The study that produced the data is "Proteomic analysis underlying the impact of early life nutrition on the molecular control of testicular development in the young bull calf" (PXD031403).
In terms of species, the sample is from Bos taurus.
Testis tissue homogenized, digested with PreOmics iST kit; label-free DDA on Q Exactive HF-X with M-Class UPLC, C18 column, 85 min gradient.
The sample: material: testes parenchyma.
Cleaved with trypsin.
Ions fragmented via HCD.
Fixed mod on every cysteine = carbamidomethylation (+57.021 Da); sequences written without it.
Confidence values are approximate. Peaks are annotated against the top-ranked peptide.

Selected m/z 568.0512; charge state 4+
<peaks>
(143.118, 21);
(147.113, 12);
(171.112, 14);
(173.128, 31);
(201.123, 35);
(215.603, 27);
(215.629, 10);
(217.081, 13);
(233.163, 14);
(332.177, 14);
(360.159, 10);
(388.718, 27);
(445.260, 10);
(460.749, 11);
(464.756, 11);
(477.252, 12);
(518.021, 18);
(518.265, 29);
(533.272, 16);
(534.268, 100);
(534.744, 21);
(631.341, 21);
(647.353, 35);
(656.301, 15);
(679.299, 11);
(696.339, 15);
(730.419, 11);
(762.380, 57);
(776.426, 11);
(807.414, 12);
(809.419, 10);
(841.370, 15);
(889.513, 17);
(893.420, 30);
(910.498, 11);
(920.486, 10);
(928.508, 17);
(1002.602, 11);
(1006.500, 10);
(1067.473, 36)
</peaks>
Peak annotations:
- 1067.473: y10
- 201.123: b2
- 173.128: a2
- 518.021: y19^4
- 656.301: y6
- 841.370: y8
- 147.113: y1
- 920.486: y17-NH3^2
Candidate sequences:
#1 ISPDTVLHLILPEGQGGHEEK [0.90]
Precursor error: +0.3 ppm
Explained intensity: 21%
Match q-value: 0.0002
From protein: E3 ubiquitin-protein ligase RNF213 (LOC509283, A0A3Q1LV49)
Location: 1598-1618
Neutral mass: 2268.176 Da
Order not shown by the fragments: I1-S2, P3-L11, P12-E13, G14-Q15, G16-E20